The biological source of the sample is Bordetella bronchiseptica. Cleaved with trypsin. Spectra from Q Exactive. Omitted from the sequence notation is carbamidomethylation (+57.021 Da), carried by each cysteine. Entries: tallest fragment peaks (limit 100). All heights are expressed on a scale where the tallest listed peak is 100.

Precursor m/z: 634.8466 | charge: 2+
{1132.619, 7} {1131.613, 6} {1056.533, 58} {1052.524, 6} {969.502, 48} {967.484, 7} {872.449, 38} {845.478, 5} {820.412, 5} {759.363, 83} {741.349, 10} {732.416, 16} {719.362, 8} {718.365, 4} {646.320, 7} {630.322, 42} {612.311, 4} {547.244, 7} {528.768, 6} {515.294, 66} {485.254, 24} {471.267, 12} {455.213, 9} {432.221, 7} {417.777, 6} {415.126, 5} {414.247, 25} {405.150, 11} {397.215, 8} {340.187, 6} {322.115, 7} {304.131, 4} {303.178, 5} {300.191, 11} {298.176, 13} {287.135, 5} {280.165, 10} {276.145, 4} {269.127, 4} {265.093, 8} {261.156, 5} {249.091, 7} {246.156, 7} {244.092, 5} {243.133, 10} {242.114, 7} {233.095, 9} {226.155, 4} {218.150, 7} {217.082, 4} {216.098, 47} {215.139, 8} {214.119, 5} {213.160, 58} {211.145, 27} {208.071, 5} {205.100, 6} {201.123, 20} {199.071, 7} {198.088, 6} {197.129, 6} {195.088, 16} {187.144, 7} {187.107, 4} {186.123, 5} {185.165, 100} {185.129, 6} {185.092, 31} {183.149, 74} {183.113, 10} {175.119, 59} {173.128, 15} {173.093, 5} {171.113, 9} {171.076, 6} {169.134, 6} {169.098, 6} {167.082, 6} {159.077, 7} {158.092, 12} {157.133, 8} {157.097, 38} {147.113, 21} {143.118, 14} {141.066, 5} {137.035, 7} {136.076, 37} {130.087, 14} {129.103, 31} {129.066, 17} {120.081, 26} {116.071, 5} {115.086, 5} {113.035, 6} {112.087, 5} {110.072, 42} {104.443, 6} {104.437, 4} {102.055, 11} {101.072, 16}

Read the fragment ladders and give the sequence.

In neutral form, the 2+ precursor at m/z 634.8466 has a mass of 1267.679 Da.

y-ion series, C-terminus onward, starting at 19.018 (water plus a proton):
y1 175.119: +156.101 = R
y2 246.156: +71.037 = A
y4 414.247: +168.091 = a mass that would fit A + P
y5 515.294: +101.047 = T
y6 630.322: +115.028 = D
y7 759.363: +129.041 = E
y8 872.449: +113.086 = L/I
y9 969.502: +97.053 = P
y10 1056.533: +87.031 = S
MH+ exceeds the last y ion by 212.15, corresponding to a mass that would fit L/I + V

b ladder (N-terminus first), start = proton (1.007):
b2 213.160: +212.153 = a mass that would fit L/I + V
b3 300.191: +87.031 = S

Combined: {212.153}SPLEDT{168.091}AR. These steps give only the mass of each gap. L is written for L/I.

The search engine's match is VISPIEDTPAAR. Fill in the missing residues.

212.153 = VI (calculated 212.152)
168.091 = PA (calculated 168.090)
The peptide's calculated mass is 1267.677 Da.

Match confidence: near certain
Assignments: {"a2": 185.17, "y7": 759.36, "internal PI-CO": 183.15, "y5": 515.29, "y1": 175.12, "b2": 213.16, "y10": 1056.53, "y9": 969.50, "y6": 630.32, "internal SP-CO": 157.10, "y8": 872.45, "internal SP": 185.09, "internal PI": 211.15, "y4": 414.25, "y9(2+)": 485.25, "internal IS": 201.12, "internal IS-CO": 173.13, "internal ISP": 298.18, "y1-NH3": 158.09, "imm. E": 102.06, "b3": 300.19, "y7-H2O": 741.35, "internal ISP-H2O": 280.17, "internal IS-H2O": 183.11, "internal IE": 243.13, "internal PIED": 455.21, "internal IE-CO": 215.14, "y4-NH3": 397.22, "y2": 246.16, "internal DT-H2O": 199.07, "y10(2+)": 528.77, "internal PIE": 340.19, "internal SP-H2O": 167.08, "internal PA": 169.10, "imm. R-NH3": 112.09, "y6-H2O": 612.31, "internal DT": 217.08}